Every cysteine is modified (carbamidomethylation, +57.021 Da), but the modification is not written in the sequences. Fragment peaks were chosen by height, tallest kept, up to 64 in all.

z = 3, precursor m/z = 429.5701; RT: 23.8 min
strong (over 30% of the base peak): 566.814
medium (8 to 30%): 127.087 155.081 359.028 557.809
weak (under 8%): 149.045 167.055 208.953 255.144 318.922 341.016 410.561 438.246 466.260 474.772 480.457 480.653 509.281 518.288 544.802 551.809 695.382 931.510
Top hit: GPPSPRPAGPTPR (fairly confident)
Mods: none | Formula: C56H91N19O16 | Theoretical neutral mass: 1285.6891 Da | Backbone bonds with an ion: 5 of 12 | Measured neutral mass: 1285.688 Da | Residues the ladder does not order: P5-R6, P7-R13
Identified fragments:
a2	127.087
b2	155.081
y2-17	255.144
y12(3+)	410.561
internal PSPR	438.246
y9-17(2+)	466.260
y9(2+)	474.772
y5-18	509.281
y10(2+)	518.288
y11-18(2+)	557.809
y11(2+)	566.814
y7	695.382
y9-17	931.510

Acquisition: The sample originates from Homo sapiens. Digestion of the proteins employed trypsin. Dissociation method: HCD.